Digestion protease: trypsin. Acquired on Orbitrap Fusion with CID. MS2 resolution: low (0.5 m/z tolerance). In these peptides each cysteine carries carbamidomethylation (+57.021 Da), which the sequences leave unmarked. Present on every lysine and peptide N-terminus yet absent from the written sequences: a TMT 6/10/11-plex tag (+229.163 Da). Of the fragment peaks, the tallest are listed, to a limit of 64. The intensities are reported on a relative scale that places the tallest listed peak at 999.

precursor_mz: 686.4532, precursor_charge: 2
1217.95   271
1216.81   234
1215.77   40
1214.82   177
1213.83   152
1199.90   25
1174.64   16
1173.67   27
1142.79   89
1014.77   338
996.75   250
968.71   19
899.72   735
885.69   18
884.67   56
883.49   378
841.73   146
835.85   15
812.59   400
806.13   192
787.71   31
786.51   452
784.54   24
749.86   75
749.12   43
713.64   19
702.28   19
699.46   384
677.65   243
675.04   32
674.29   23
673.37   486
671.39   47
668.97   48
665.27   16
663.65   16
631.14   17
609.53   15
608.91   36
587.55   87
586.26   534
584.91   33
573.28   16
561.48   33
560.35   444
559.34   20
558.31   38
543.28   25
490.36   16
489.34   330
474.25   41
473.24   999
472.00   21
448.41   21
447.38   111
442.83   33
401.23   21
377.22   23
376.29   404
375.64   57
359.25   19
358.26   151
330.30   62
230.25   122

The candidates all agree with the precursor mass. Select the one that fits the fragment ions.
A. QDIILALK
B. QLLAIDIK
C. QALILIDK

QDIILALK, option A. b and y ions with a match: 14 for A, 7 for B and 6 for C.

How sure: 99%
Assignments: 330.30 a1, 358.26 b1, 376.29 y1, 377.22 y1 M+1, 473.24 b2, 474.25 b2 M+1, 489.34 y2, 490.36 y2 M+1, 543.28 y3-NH3, 558.31 a3, 560.35 y3, 561.48 y3 M+1, 586.26 b3, 671.39 a4, 673.37 y4, 674.29 y4 M+1, 677.65 prec-H2O++, 699.46 b4, 784.54 a5, 786.51 y5, 812.59 b5, 883.49 b6, 884.67 b6 M+1, 899.72 y6, 996.75 b7 or y7-H2O, 1014.77 y7